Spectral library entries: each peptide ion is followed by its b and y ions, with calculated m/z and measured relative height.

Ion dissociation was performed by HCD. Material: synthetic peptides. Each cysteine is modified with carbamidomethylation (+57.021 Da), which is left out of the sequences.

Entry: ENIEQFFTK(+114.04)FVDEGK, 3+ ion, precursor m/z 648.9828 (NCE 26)
* 147.113 -> 3 <y1>
* 204.134 -> 20 <y2>
* 244.093 -> 40 <b2>
* 274.140 -> 2 <y5^2>
* 333.177 -> 22 <y3>
* 347.674 -> 5 <y6^2>
* 357.177 -> 10 <b3>
* 448.204 -> 48 <y4>
* 468.743 -> 56 <y7^2>
* 486.219 -> 4 <b4>
* 519.267 -> 86 <y8^2>
* 547.272 -> 53 <y5>
* 592.801 -> 60 <y9^2>
* 614.278 -> 4 <b5>
* 626.304 -> 2 <b9^2>
* 666.335 -> 59 <y10^2>
* 694.341 -> 100 <y6>
* 699.838 -> 1 <b10^2>
* 730.364 -> 46 <y11^2>
* 749.372 -> 3 <b11^2>
* 761.346 -> 8 <b6>
* 794.886 -> 92 <y12^2>
* 851.428 -> 55 <y13^2>
* 908.449 -> 9 <y14^2>
* 936.479 -> 13 <y7>
* 1009.463 -> 2 <b8>
* 1037.526 -> 20 <y8>
* 1184.595 -> 11 <y9>
* 1331.663 -> 7 <y10>

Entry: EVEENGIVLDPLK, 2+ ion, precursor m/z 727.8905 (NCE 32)
* 147.113 -> 13 <y1>
* 229.118 -> 25 <b2>
* 260.197 -> 6 <y2>
* 357.250 -> 100 <y3>
* 358.161 -> 9 <b3>
* 472.277 -> 30 <y4>
* 487.203 -> 3 <b4>
* 585.361 -> 30 <y5>
* 658.268 -> 3 <b6>
* 684.429 -> 62 <y6>
* 771.352 -> 1 <b7>
* 797.513 -> 11 <y7>
* 854.535 -> 32 <y8>
* 870.420 -> 2 <b8>
* 968.578 -> 28 <y9>
* 1097.620 -> 19 <y10>
* 1226.663 -> 20 <y11>

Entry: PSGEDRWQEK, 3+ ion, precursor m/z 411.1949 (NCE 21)
* 147.113 -> 4 <y1>
* 185.092 -> 3 <b2>
* 371.156 -> 3 <b4>
* 373.701 -> 3 <y5^2>
* 431.214 -> 10 <y6^2>
* 478.715 -> 3 <b8^2>
* 486.183 -> 1 <b5>
* 524.246 -> 25 <y8^2>
* 543.236 -> 8 <b9^2>
* 567.762 -> 100 <y9^2>

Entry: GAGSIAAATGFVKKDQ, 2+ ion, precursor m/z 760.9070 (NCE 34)
* 129.066 -> 25 <b2>
* 147.076 -> 14 <y1>
* 186.087 -> 23 <b3>
* 262.103 -> 17 <y2>
* 273.119 -> 79 <b4>
* 386.203 -> 16 <b5>
* 390.198 -> 66 <y3>
* 457.241 -> 11 <b6>
* 461.753 -> 7 <y8^2>
* 497.272 -> 8 <y9^2>
* 518.293 -> 100 <y4>
* 528.278 -> 10 <b7>
* 532.790 -> 11 <y10^2>
* 568.309 -> 23 <y11^2>
* 599.315 -> 4 <b8>
* 617.362 -> 32 <y5>
* 624.851 -> 9 <y12^2>
* 668.367 -> 5 <y13^2>
* 687.872 -> 10 <b15^2>
* 696.878 -> 10 <y14^2>
* 700.362 -> 3 <b9>
* 764.430 -> 11 <y6>
* 821.452 -> 36 <y7>
* 922.499 -> 46 <y8>
* 993.536 -> 52 <y9>
* 1003.521 -> 1 <b12>
* 1064.573 -> 59 <y10>
* 1131.616 -> 1 <b13>
* 1135.611 -> 77 <y11>
* 1248.695 -> 10 <y12>
* 1259.711 -> 3 <b14>
* 1335.727 -> 1 <y13>
* 1374.738 -> 3 <b15>
* 1392.748 -> 3 <y14>

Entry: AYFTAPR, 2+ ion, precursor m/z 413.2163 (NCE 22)
* 235.108 -> 29 <b2>
* 272.172 -> 4 <y2>
* 296.166 -> 13 <y5^2>
* 343.209 -> 12 <y3>
* 377.698 -> 3 <y6^2>
* 382.176 -> 3 <b3>
* 444.257 -> 40 <y4>
* 591.325 -> 100 <y5>
* 754.388 -> 2 <y6>

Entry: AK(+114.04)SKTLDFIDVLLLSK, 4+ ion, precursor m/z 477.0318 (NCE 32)
* 147.113 -> 20 <y1>
* 174.118 -> 1 <y3^2>
* 230.660 -> 7 <y4^2>
* 234.145 -> 74 <y2>
* 265.158 -> 2 <b4^2>
* 287.202 -> 7 <y5^2>
* 315.682 -> 1 <b5^2>
* 347.229 -> 74 <y3>
* 372.224 -> 2 <b6^2>
* 429.738 -> 10 <b7^2>
* 460.313 -> 100 <y4>
* 503.272 -> 24 <b8^2>
* 529.309 -> 8 <b4>
* 531.315 -> 2 <y14^3>
* 559.814 -> 8 <b9^2>
* 573.397 -> 55 <y5>
* 617.327 -> 40 <b10^2>
* 630.357 -> 8 <b5>
* 666.862 -> 9 <b11^2>
* 672.465 -> 14 <y6>
* 743.441 -> 12 <b6>
* 787.492 -> 37 <y7>
* 858.468 -> 33 <b7>
* 900.576 -> 3 <y8>
* 1005.536 -> 30 <b8>
* 1118.620 -> 4 <b9>
* 1233.647 -> 19 <b10>
* 1332.716 -> 2 <b11>

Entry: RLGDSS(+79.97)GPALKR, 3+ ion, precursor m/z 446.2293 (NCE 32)
* 175.119 -> 35 <y1>
* 208.653 -> 3 <y3^2>
* 244.171 -> 2 <y4^2>
* 270.192 -> 4 <b2>
* 292.698 -> 69 <y5^2>
* 303.214 -> 29 <y2>
* 321.208 -> 10 <y6^2>
* 327.214 -> 14 <b3>
* 416.298 -> 74 <y3>
* 442.241 -> 60 <b4>
* 487.335 -> 100 <y4>
* 529.273 -> 3 <b5>
* 584.388 -> 62 <y5>
* 641.409 -> 6 <y6>

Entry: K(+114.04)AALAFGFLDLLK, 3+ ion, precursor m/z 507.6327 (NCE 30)
* 147.113 -> 8 <y1>
* 260.197 -> 10 <y2>
* 285.174 -> 1 <b5^2>
* 301.200 -> 2 <y5^2>
* 314.182 -> 4 <b2>
* 358.708 -> 2 <b6^2>
* 373.281 -> 10 <y3>
* 374.734 -> 6 <y6^2>
* 385.219 -> 18 <b3>
* 476.779 -> 8 <y8^2>
* 488.308 -> 28 <y4>
* 498.303 -> 25 <b4>
* 569.341 -> 100 <b5>
* 601.392 -> 55 <y5>
* 716.409 -> 10 <b6>
* 748.460 -> 29 <y6>
* 773.430 -> 23 <b7>
* 805.482 -> 83 <y7>
* 920.499 -> 5 <b8>
* 952.550 -> 16 <y8>
* 1023.587 -> 4 <y9>
* 1148.610 -> 1 <b10>

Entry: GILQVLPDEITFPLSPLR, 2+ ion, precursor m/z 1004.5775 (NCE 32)
* 171.113 -> 6 <b2>
* 175.119 -> 5 <y1>
* 284.197 -> 15 <b3>
* 385.256 -> 5 <y3>
* 412.255 -> 12 <b4>
* 472.288 -> 5 <y4>
* 511.324 -> 16 <b5>
* 624.408 -> 2 <b6>
* 682.425 -> 22 <y6>
* 829.493 -> 3 <y7>
* 930.541 -> 10 <y8>
* 1043.625 -> 8 <y9>
* 1172.667 -> 13 <y10>
* 1287.694 -> 4 <y11>
* 1384.747 -> 100 <y12>
* 1497.831 -> 25 <y13>
* 1596.900 -> 10 <y14>

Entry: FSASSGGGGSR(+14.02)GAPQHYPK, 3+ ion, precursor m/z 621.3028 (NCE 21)
* 235.108 -> 32 <b2>
* 244.166 -> 1 <y2>
* 306.145 -> 2 <b3>
* 393.177 -> 8 <b4>
* 480.209 -> 2 <b5>
* 547.255 -> 6 <b13^2>
* 663.339 -> 12 <y13^2>
* 672.346 -> 2 <y5>
* 691.850 -> 38 <y14^2>
* 735.366 -> 46 <y15^2>
* 769.399 -> 2 <y6>
* 778.882 -> 61 <y16^2>
* 809.871 -> 7 <b17^2>
* 814.400 -> 100 <y17^2>
* 857.916 -> 32 <y18^2>

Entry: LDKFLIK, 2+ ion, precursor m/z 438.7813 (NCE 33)
* 147.113 -> 100 <y1>
* 260.197 -> 38 <y2>
* 324.726 -> 6 <y5^2>
* 357.213 -> 11 <b3>
* 373.281 -> 26 <y3>
* 382.239 -> 19 <y6^2>
* 504.282 -> 55 <b4>
* 520.349 -> 30 <y4>
* 617.366 -> 57 <b5>
* 648.444 -> 47 <y5>
* 763.471 -> 96 <y6>

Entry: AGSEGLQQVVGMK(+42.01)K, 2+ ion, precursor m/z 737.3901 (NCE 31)
* 147.113 -> 21 <y1>
* 216.098 -> 20 <b3>
* 317.218 -> 43 <y2>
* 448.259 -> 18 <y3>
* 505.280 -> 100 <y4>
* 604.349 -> 73 <y5>
* 673.361 -> 7 <y12^2>
* 703.417 -> 49 <y6>
* 831.476 -> 48 <y7>
* 959.534 -> 62 <y8>
* 1072.618 -> 29 <y9>
* 1129.640 -> 73 <y10>

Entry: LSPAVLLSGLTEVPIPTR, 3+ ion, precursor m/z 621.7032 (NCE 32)
* 175.119 -> 1 <y1>
* 201.123 -> 10 <b2>
* 292.182 -> 12 <y5^2>
* 341.716 -> 2 <y6^2>
* 369.213 -> 3 <b4>
* 373.219 -> 21 <y3>
* 468.282 -> 10 <b5>
* 486.303 -> 3 <y4>
* 581.366 -> 11 <b6>
* 583.356 -> 100 <y5>
* 682.425 -> 10 <y6>
* 694.450 -> 3 <b7>
* 781.482 -> 1 <b8>
* 811.467 -> 8 <y7>
* 838.503 -> 4 <b9>
* 912.515 -> 9 <y8>
* 951.587 -> 2 <b10>
* 1082.620 -> 2 <y10>
* 1169.652 -> 4 <y11>
* 1282.737 -> 2 <y12>